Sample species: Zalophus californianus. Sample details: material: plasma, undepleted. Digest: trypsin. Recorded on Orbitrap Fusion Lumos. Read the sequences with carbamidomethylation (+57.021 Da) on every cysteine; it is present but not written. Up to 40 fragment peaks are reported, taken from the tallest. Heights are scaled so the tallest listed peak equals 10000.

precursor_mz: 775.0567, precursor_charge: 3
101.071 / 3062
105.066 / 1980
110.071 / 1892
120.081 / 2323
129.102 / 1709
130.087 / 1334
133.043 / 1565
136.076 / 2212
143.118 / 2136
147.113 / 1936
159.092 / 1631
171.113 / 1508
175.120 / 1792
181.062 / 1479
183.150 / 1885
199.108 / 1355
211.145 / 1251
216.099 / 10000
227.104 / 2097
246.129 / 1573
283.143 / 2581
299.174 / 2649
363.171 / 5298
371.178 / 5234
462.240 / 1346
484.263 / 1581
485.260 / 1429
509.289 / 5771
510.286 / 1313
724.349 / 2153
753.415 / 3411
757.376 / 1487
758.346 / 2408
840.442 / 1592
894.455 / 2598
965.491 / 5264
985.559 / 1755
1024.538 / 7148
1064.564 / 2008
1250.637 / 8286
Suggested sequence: SQFVQPICLPEPSSPFPAGHK - fairly high
Modified residues: only the fixed ones; Molecular formula: C106H159N27O30S; Calculated monoisotopic mass: 2322.1467 Da; Precursor mass error: +0.7 ppm; Matched intensity: 64%; Bond coverage: 9 of 20; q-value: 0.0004; Protein's organism: Zalophus californianus; Neutral mass: 2322.148 Da; Order taken from the database: S1-Q2, Q5-L9, P10-E11, P12-S13, P15-F16, P17-H20
Annotated peaks: b2 216.099, y12 1250.637, y10 1024.538, y5 509.289, b3 363.171, int(PIC) 371.178, y7 753.415, Imm-Q 101.071, Imm-F 120.081, int(PE) 227.104, y1 147.113, Imm-H 110.071, int(PI-CO) 183.150, y1-H2O 129.102, y8 840.442, int(PICL) 484.263, Imm-C(cam) 133.043, int(PE-CO) 199.108, b4 462.240, y1-NH3 130.087, int(PI) 211.145